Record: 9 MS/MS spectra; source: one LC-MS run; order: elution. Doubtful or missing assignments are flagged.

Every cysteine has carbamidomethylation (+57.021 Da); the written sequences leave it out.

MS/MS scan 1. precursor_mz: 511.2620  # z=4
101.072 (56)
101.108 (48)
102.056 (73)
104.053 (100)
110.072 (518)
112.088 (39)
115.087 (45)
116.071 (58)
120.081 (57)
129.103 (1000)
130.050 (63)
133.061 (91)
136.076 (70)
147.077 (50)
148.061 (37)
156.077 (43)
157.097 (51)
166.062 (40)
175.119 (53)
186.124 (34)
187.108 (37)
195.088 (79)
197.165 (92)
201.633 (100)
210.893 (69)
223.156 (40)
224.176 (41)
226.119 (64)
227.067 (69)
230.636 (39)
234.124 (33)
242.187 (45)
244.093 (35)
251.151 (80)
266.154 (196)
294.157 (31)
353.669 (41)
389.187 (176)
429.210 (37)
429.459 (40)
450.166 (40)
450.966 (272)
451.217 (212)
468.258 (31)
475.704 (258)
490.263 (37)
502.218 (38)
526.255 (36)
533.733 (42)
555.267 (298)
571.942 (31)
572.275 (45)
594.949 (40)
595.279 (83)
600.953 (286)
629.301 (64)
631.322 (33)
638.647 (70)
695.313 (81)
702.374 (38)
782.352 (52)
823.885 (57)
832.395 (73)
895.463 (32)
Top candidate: KLHGVTPSRPMERCRMS [fairly high, 85%]
Annotated peaks:
101.072 (56) [n/a]
101.108 (48) [a(1)]
102.056 (73) [immonium E]
104.053 (100) [immonium M]
110.072 (518) [immonium H]
112.088 (39) [immonium R-NH3]
115.087 (45) [n/a]
116.071 (58) [n/a]
120.081 (57) [n/a]
129.103 (1000) [n/a]
130.050 (63) [n/a]
133.061 (91) [n/a]
136.076 (70) [n/a]
147.077 (50) [n/a]
148.061 (37) [n/a]
156.077 (43) [n/a]
157.097 (51) [n/a]
166.062 (40) [n/a]
175.119 (53) [n/a]
186.124 (34) [n/a]
187.108 (37) [n/a]
195.088 (79) [n/a]
197.165 (92) [n/a]
201.633 (100) [n/a]
210.893 (69) [n/a]
223.156 (40) [n/a]
224.176 (41) [b(2)-H2O]
226.119 (64) [n/a]
227.067 (69) [n/a]
230.636 (39) [n/a]
234.124 (33) [n/a]
242.187 (45) [b(2)]
244.093 (35) [n/a]
251.151 (80) [n/a]
266.154 (196) [n/a]
294.157 (31) [int. HGV]
353.669 (41) [n/a]
389.187 (176) [n/a]
429.210 (37) [n/a]
429.459 (40) [n/a]
450.166 (40) [n/a]
450.966 (272) [y(15)++++]
451.217 (212) [y(15)++++ isotope]
468.258 (31) [n/a]
475.704 (258) [n/a]
490.263 (37) [n/a]
502.218 (38) [n/a]
526.255 (36) [n/a]
533.733 (42) [y(8)++]
555.267 (298) [y(14)+++]
571.942 (31) [n/a]
572.275 (45) [n/a]
594.949 (40) [n/a]
595.279 (83) [n/a]
600.953 (286) [y(15)+++]
629.301 (64) [n/a]
631.322 (33) [n/a]
638.647 (70) [y(16)+++]
695.313 (81) [y(11)-NH3++]
702.374 (38) [n/a]
782.352 (52) [n/a]
823.885 (57) [y(14)-NH3++]
832.395 (73) [y(14)++]
895.463 (32) [n/a]

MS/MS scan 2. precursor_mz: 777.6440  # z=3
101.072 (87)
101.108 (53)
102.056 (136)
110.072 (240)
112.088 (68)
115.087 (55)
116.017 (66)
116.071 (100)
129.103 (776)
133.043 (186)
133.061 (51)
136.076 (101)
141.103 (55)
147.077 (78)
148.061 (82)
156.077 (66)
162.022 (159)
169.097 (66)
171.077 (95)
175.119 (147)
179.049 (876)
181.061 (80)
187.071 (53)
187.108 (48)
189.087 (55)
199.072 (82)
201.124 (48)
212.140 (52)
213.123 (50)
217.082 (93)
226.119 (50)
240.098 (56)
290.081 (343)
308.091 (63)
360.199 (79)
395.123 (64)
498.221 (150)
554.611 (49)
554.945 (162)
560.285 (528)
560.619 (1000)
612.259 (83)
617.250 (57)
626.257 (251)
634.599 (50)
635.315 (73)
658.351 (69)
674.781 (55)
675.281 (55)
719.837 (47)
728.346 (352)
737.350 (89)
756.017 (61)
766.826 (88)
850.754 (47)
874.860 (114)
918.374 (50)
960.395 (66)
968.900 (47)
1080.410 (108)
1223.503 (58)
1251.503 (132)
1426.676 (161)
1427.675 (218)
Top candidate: KMNCAGDRCSAPPSTDSTSEC [fairly high, 90%]
Annotated peaks:
101.072 (87) [n/a]
101.108 (53) [a(1)]
102.056 (136) [immonium E]
110.072 (240) [n/a]
112.088 (68) [immonium R-NH3]
115.087 (55) [n/a]
116.017 (66) [n/a]
116.071 (100) [n/a]
129.103 (776) [n/a]
133.043 (186) [immonium C(cam)]
133.061 (51) [n/a]
136.076 (101) [n/a]
141.103 (55) [n/a]
147.077 (78) [n/a]
148.061 (82) [n/a]
156.077 (66) [n/a]
162.022 (159) [n/a]
169.097 (66) [n/a]
171.077 (95) [n/a]
175.119 (147) [n/a]
179.049 (876) [y(1)]
181.061 (80) [n/a]
187.071 (53) [n/a]
187.108 (48) [n/a]
189.087 (55) [n/a]
199.072 (82) [n/a]
201.124 (48) [n/a]
212.140 (52) [n/a]
213.123 (50) [n/a]
217.082 (93) [n/a]
226.119 (50) [n/a]
240.098 (56) [n/a]
290.081 (343) [y(2)-H2O]
308.091 (63) [y(2)]
360.199 (79) [n/a]
395.123 (64) [y(3)]
498.221 (150) [int. PPSTD]
554.611 (49) [n/a]
554.945 (162) [n/a]
560.285 (528) [n/a]
560.619 (1000) [n/a]
612.259 (83) [n/a]
617.250 (57) [b(11)-H2O++]
626.257 (251) [b(11)++]
634.599 (50) [n/a]
635.315 (73) [n/a]
658.351 (69) [n/a]
674.781 (55) [b(12)++]
675.281 (55) [b(12)++ isotope]
719.837 (47) [n/a]
728.346 (352) [n/a]
737.350 (89) [n/a]
756.017 (61) [n/a]
766.826 (88) [b(14)++]
850.754 (47) [n/a]
874.860 (114) [b(16)++]
918.374 (50) [b(17)++]
960.395 (66) [b(18)-NH3++]
968.900 (47) [b(18)++]
1080.410 (108) [y(10)]
1223.503 (58) [a(11)]
1251.503 (132) [b(11)]
1426.676 (161) [n/a]
1427.675 (218) [n/a]

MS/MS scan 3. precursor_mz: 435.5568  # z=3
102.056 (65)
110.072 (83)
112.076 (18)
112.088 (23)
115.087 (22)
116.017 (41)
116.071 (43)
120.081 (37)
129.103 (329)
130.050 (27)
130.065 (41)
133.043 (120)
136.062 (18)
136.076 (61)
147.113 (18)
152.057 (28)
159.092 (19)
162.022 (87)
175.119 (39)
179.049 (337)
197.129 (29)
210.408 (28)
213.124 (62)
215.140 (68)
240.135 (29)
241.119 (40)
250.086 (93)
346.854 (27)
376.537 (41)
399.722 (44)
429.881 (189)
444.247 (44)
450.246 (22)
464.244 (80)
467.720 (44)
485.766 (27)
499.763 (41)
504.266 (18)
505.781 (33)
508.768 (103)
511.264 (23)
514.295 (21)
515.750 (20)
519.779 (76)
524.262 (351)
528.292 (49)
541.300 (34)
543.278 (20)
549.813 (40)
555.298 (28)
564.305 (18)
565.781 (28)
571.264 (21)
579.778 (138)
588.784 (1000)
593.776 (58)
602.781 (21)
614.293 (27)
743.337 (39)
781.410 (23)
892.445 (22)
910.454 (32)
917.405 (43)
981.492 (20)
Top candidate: KELGRRWEAC [high, 98%]
Annotated peaks:
102.056 (65) [immonium E]
110.072 (83) [n/a]
112.076 (18) [n/a]
112.088 (23) [immonium R-NH3]
115.087 (22) [n/a]
116.017 (41) [n/a]
116.071 (43) [n/a]
120.081 (37) [n/a]
129.103 (329) [n/a]
130.050 (27) [n/a]
130.065 (41) [n/a]
133.043 (120) [immonium C(cam)]
136.062 (18) [n/a]
136.076 (61) [n/a]
147.113 (18) [n/a]
152.057 (28) [n/a]
159.092 (19) [immonium W]
162.022 (87) [n/a]
175.119 (39) [n/a]
179.049 (337) [y(1)]
197.129 (29) [n/a]
210.408 (28) [n/a]
213.124 (62) [n/a]
215.140 (68) [n/a]
240.135 (29) [b(2)-H2O]
241.119 (40) [b(2)-NH3]
250.086 (93) [y(2)]
346.854 (27) [n/a]
376.537 (41) [n/a]
399.722 (44) [n/a]
429.881 (189) [parent-NH3+++]
444.247 (44) [n/a]
450.246 (22) [n/a]
464.244 (80) [n/a]
467.720 (44) [y(7)++]
485.766 (27) [n/a]
499.763 (41) [n/a]
504.266 (18) [n/a]
505.781 (33) [n/a]
508.768 (103) [n/a]
511.264 (23) [n/a]
514.295 (21) [n/a]
515.750 (20) [y(8)-NH3++]
519.779 (76) [b(8)-NH3++]
524.262 (351) [y(8)++]
528.292 (49) [b(8)++]
541.300 (34) [n/a]
543.278 (20) [n/a]
549.813 (40) [n/a]
555.298 (28) [b(9)-NH3++]
564.305 (18) [n/a]
565.781 (28) [n/a]
571.264 (21) [n/a]
579.778 (138) [y(9)-H2O++]
588.784 (1000) [y(9)++]
593.776 (58) [n/a]
602.781 (21) [n/a]
614.293 (27) [n/a]
743.337 (39) [n/a]
781.410 (23) [n/a]
892.445 (22) [n/a]
910.454 (32) [n/a]
917.405 (43) [y(7)-NH3]
981.492 (20) [n/a]

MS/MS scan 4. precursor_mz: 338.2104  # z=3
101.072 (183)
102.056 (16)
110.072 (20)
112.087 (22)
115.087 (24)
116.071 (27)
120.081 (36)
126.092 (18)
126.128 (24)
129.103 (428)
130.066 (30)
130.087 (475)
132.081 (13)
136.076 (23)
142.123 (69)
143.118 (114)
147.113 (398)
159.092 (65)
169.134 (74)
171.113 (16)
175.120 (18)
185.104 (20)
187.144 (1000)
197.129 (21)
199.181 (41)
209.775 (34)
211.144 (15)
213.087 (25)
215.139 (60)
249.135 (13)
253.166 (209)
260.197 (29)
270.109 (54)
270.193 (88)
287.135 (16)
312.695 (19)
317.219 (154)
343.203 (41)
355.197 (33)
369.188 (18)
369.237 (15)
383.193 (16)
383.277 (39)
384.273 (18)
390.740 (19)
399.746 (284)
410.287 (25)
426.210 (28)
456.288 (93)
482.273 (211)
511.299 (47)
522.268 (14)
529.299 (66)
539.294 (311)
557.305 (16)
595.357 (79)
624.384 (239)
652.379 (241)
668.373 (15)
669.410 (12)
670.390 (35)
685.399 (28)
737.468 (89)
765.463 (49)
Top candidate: SVRLPAELK [fairly high, 85%]
Annotated peaks:
101.072 (183) [n/a]
102.056 (16) [immonium E]
110.072 (20) [n/a]
112.087 (22) [immonium R-NH3]
115.087 (24) [n/a]
116.071 (27) [n/a]
120.081 (36) [n/a]
126.092 (18) [n/a]
126.128 (24) [n/a]
129.103 (428) [y(1)-H2O]
130.066 (30) [n/a]
130.087 (475) [y(1)-NH3]
132.081 (13) [n/a]
136.076 (23) [n/a]
142.123 (69) [n/a]
143.118 (114) [n/a]
147.113 (398) [y(1)]
159.092 (65) [n/a]
169.134 (74) [n/a]
171.113 (16) [n/a]
175.120 (18) [n/a]
185.104 (20) [n/a]
187.144 (1000) [n/a]
197.129 (21) [n/a]
199.181 (41) [n/a]
209.775 (34) [n/a]
211.144 (15) [n/a]
213.087 (25) [n/a]
215.139 (60) [n/a]
249.135 (13) [n/a]
253.166 (209) [n/a]
260.197 (29) [y(2)]
270.109 (54) [n/a]
270.193 (88) [n/a]
287.135 (16) [n/a]
312.695 (19) [b(6)++]
317.219 (154) [n/a]
343.203 (41) [n/a]
355.197 (33) [n/a]
369.188 (18) [n/a]
369.237 (15) [n/a]
383.193 (16) [n/a]
383.277 (39) [n/a]
384.273 (18) [n/a]
390.740 (19) [n/a]
399.746 (284) [n/a]
410.287 (25) [n/a]
426.210 (28) [n/a]
456.288 (93) [n/a]
482.273 (211) [n/a]
511.299 (47) [n/a]
522.268 (14) [n/a]
529.299 (66) [n/a]
539.294 (311) [n/a]
557.305 (16) [n/a]
595.357 (79) [n/a]
624.384 (239) [b(6)]
652.379 (241) [n/a]
668.373 (15) [n/a]
669.410 (12) [n/a]
670.390 (35) [n/a]
685.399 (28) [n/a]
737.468 (89) [n/a]
765.463 (49) [n/a]

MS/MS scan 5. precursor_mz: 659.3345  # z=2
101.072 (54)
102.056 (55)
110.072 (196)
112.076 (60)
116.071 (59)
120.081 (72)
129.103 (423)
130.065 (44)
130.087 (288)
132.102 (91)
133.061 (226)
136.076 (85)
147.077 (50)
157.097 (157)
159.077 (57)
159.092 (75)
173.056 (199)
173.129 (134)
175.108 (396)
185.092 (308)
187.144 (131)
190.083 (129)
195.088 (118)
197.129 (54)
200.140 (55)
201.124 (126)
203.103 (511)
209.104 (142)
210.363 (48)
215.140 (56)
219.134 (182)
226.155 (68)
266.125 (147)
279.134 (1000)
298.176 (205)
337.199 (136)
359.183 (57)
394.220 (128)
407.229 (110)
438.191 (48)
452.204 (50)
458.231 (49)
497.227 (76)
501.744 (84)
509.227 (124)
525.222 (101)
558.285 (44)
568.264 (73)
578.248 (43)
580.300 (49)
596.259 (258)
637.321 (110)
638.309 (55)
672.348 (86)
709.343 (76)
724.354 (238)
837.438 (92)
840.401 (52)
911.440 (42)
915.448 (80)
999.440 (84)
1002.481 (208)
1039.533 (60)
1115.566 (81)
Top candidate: unidentified

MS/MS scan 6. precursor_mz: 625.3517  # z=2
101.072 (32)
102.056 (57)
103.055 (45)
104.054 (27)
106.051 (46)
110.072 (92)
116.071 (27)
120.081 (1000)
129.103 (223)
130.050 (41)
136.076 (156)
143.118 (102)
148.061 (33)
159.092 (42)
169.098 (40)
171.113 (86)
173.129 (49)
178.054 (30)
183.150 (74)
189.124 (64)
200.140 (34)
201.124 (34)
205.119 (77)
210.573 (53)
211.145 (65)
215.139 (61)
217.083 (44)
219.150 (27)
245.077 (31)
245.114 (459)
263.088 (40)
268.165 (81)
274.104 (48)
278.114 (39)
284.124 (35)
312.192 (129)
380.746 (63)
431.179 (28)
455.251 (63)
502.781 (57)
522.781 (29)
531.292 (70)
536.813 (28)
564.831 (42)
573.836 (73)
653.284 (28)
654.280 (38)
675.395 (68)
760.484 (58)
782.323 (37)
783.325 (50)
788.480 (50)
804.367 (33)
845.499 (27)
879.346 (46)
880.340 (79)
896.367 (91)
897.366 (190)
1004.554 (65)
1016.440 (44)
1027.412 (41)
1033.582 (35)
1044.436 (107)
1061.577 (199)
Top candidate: not identified

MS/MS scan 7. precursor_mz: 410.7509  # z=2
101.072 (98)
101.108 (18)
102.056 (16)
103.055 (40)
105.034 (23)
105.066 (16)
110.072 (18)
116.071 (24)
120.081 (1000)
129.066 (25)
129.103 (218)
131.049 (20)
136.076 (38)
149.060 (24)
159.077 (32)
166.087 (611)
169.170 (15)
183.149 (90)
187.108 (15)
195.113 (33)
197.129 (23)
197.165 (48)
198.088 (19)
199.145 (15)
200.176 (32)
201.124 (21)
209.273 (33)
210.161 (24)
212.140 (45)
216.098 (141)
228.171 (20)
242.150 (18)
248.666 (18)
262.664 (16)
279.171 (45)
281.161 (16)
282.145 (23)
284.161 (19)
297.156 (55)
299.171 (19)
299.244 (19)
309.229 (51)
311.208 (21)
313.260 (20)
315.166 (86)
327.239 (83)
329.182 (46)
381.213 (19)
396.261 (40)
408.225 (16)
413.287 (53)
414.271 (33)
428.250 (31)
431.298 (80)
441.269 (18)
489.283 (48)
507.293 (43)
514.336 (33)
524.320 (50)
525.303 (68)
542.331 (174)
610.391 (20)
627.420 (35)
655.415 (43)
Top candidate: KVVSQIF [fairly high, 90%]
Annotated peaks:
101.072 (98) [immonium Q]
101.108 (18) [a(1)]
102.056 (16) [n/a]
103.055 (40) [n/a]
105.034 (23) [n/a]
105.066 (16) [n/a]
110.072 (18) [n/a]
116.071 (24) [n/a]
120.081 (1000) [immonium F]
129.066 (25) [n/a]
129.103 (218) [n/a]
131.049 (20) [n/a]
136.076 (38) [n/a]
149.060 (24) [n/a]
159.077 (32) [n/a]
166.087 (611) [y(1)]
169.170 (15) [n/a]
183.149 (90) [n/a]
187.108 (15) [int. VS]
195.113 (33) [n/a]
197.129 (23) [n/a]
197.165 (48) [n/a]
198.088 (19) [int. SQ-H2O]
199.145 (15) [int. VV]
200.176 (32) [a(2)]
201.124 (21) [n/a]
209.273 (33) [n/a]
210.161 (24) [b(2)-H2O]
212.140 (45) [n/a]
216.098 (141) [int. SQ]
228.171 (20) [b(2)]
242.150 (18) [int. QI]
248.666 (18) [n/a]
262.664 (16) [b(5)-H2O++]
279.171 (45) [y(2)]
281.161 (16) [n/a]
282.145 (23) [n/a]
284.161 (19) [n/a]
297.156 (55) [int. VSQ-H2O]
299.171 (19) [n/a]
299.244 (19) [a(3)]
309.229 (51) [b(3)-H2O]
311.208 (21) [n/a]
313.260 (20) [n/a]
315.166 (86) [int. VSQ]
327.239 (83) [b(3)]
329.182 (46) [int. SQI]
381.213 (19) [n/a]
396.261 (40) [b(4)-H2O]
408.225 (16) [n/a]
413.287 (53) [n/a]
414.271 (33) [b(4)]
428.250 (31) [int. VSQI]
431.298 (80) [n/a]
441.269 (18) [n/a]
489.283 (48) [n/a]
507.293 (43) [n/a]
514.336 (33) [a(5)]
524.320 (50) [b(5)-H2O]
525.303 (68) [b(5)-NH3]
542.331 (174) [b(5)]
610.391 (20) [n/a]
627.420 (35) [a(6)]
655.415 (43) [b(6)]

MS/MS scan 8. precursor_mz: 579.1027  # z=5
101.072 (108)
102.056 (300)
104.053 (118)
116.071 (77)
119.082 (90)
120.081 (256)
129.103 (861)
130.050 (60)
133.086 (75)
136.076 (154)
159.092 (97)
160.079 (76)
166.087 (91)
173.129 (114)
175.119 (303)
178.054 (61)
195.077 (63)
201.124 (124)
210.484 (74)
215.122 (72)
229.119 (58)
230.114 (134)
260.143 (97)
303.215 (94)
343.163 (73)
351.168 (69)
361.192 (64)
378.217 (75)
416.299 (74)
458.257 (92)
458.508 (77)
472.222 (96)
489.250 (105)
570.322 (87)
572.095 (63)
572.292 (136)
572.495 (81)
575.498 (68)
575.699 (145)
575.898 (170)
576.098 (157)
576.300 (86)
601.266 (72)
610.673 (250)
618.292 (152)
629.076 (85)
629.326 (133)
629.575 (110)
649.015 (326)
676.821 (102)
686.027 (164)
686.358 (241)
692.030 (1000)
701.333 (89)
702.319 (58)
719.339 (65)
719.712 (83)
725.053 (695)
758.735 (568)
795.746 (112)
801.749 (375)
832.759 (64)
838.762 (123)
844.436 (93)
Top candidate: KMTQETVEDLERVKRDMEEQIKR [high, 99%]
Annotated peaks:
101.072 (108) [immonium Q]
102.056 (300) [immonium E]
104.053 (118) [immonium M]
116.071 (77) [n/a]
119.082 (90) [n/a]
120.081 (256) [n/a]
129.103 (861) [n/a]
130.050 (60) [n/a]
133.086 (75) [n/a]
136.076 (154) [n/a]
159.092 (97) [n/a]
160.079 (76) [n/a]
166.087 (91) [n/a]
173.129 (114) [int. TV-CO]
175.119 (303) [y(1)]
178.054 (61) [n/a]
195.077 (63) [n/a]
201.124 (124) [int. TV]
210.484 (74) [n/a]
215.122 (72) [n/a]
229.119 (58) [int. VE]
230.114 (134) [int. TQ]
260.143 (97) [b(2)]
303.215 (94) [y(2)]
343.163 (73) [n/a]
351.168 (69) [b(6)-H2O++]
361.192 (64) [b(3)]
378.217 (75) [n/a]
416.299 (74) [y(3)]
458.257 (92) [n/a]
458.508 (77) [n/a]
472.222 (96) [b(4)-NH3]
489.250 (105) [b(4)]
570.322 (87) [n/a]
572.095 (63) [n/a]
572.292 (136) [n/a]
572.495 (81) [n/a]
575.498 (68) [parent-H2O^5]
575.699 (145) [parent-NH3^5]
575.898 (170) [parent-NH3^5 isotope]
576.098 (157) [parent-NH3^5 2nd isotope]
576.300 (86) [parent-NH3^5 3rd isotope]
601.266 (72) [b(5)-NH3]
610.673 (250) [y(14)+++]
618.292 (152) [b(5)]
629.076 (85) [n/a]
629.326 (133) [n/a]
629.575 (110) [n/a]
649.015 (326) [y(15)+++]
676.821 (102) [n/a]
686.027 (164) [n/a]
686.358 (241) [n/a]
692.030 (1000) [y(16)+++]
701.333 (89) [b(6)-H2O]
702.319 (58) [b(6)-NH3]
719.339 (65) [b(6)]
719.712 (83) [n/a]
725.053 (695) [y(17)+++]
758.735 (568) [y(18)+++]
795.746 (112) [n/a]
801.749 (375) [y(19)+++]
832.759 (64) [n/a]
838.762 (123) [n/a]
844.436 (93) [b(14)++]

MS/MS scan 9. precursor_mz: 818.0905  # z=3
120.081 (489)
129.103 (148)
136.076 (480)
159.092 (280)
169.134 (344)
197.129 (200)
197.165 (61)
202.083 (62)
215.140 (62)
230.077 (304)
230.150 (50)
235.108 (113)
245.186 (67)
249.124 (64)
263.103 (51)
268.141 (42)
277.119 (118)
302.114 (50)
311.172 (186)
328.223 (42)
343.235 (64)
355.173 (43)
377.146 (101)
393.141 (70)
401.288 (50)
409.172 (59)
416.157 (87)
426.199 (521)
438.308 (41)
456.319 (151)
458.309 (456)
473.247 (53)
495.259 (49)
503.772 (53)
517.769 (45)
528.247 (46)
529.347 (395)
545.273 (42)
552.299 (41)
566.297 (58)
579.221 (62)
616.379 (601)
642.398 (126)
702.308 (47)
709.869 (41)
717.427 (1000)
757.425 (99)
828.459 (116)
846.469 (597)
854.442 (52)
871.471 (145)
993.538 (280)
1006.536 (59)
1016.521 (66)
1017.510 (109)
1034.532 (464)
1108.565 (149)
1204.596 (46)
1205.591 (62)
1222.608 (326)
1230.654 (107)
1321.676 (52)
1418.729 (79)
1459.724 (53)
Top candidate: unidentified

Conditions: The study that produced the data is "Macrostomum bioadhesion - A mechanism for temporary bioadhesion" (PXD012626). The material is from Macrostomum lignano. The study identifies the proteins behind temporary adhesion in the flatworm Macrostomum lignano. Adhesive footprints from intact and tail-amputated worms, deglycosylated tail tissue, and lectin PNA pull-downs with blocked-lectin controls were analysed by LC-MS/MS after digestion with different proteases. Protease used: Lys-N. MS2 spectra: HCD, acquired on Q Exactive.